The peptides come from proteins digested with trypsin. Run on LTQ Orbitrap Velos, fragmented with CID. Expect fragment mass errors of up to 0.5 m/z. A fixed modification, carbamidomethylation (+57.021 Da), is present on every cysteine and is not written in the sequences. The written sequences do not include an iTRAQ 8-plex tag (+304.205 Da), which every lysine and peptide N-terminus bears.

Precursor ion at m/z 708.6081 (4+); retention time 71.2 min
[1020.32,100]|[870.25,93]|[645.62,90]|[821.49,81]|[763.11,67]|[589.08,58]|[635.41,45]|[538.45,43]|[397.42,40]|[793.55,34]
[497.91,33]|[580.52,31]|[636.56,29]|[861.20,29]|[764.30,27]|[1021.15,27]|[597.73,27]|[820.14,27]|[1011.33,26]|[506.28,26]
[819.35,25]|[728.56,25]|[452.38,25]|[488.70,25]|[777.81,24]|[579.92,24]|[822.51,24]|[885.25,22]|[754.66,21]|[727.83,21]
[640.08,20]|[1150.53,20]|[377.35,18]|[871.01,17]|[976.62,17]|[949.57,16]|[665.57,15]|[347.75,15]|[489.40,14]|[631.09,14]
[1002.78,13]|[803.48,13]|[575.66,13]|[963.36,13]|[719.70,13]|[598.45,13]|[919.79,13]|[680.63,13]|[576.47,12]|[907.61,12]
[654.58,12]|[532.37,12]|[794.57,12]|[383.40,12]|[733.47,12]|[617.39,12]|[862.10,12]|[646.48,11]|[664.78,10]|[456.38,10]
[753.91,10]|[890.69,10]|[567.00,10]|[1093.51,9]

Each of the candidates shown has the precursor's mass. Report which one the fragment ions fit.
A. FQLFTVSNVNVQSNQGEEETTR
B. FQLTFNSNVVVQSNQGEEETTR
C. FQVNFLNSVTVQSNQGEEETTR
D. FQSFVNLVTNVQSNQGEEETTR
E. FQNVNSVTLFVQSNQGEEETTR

E; FQNVNSVTLFVQSNQGEEETTR. The b and y ions that match come to 12 for A, 13 for B, 14 for C, 12 for D and 21 for E.

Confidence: 99%
Peak labels: y18(2+) 1020.32; y15(2+) 870.25; y7 821.49; y13(2+) 763.11; y5 635.41; b4(2+) 397.42; b4 793.55; b6(2+) 497.91; b2 580.52; y4 506.28; b1 452.38; b11(2+) 777.81; y7 13C 822.51; b13(2+) 885.25; y11(2+) 640.08; y10 1150.53; y3 377.35; b6-H2O 976.62; y8 949.57; y7-H2O 803.48; y17(2+) 963.36; y16(2+) 919.79; b5 907.61; y9(2+) 532.37; b4 13C 794.57; y5-H2O 617.39